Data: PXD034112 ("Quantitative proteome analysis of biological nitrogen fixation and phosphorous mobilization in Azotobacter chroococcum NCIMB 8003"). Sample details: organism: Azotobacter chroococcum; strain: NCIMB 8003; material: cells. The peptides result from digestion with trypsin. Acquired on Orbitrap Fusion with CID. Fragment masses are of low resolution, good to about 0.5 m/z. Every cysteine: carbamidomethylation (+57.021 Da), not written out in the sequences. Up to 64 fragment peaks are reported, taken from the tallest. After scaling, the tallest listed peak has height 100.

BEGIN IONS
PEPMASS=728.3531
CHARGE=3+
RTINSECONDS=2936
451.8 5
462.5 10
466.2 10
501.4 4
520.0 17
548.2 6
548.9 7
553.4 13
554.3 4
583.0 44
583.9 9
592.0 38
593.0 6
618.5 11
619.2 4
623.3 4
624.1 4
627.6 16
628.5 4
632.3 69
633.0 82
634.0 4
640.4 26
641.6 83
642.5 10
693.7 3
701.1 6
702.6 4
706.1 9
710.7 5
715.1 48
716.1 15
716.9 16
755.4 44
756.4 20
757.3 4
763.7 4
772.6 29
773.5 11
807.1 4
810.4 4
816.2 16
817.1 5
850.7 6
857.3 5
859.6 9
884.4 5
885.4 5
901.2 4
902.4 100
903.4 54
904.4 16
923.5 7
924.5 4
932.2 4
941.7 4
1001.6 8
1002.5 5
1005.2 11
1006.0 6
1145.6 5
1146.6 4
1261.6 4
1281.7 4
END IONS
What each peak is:
  466.2 y3
  553.4 y4
  640.4 y5
  755.4 y6
  902.4 y7
  451.8 y7++
  1001.6 y8
  501.4 y8++
  1145.6 y10
  810.4 b7
  923.5 b8
  462.5 b8++
  520.0 b9++
  592.0 b11++
  1281.7 b12
  641.6 b12++
  715.1 b13++
  772.6 b14++
  816.2 b15++
  859.6 b16++
  1005.2 b18++
  623.3 y5-NH3
  884.4 y7-H2O
  583.0 b11-H2O++
  632.3 b12-H2O++
  706.1 b13-H2O++
  554.3 y4 isotope
  756.4 y6 isotope
  903.4 y7 isotope
  924.5 b8 isotope
  1002.5 y8 isotope
  1146.6 y10 isotope
Possible sequences:
1) THYHGTLIDGSVFDSSYQR (prob. 99%)
Precursor error: +13.5 ppm
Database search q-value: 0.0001
Residues the ladder does not order: T1-L7, G10-S11, Y17-Q18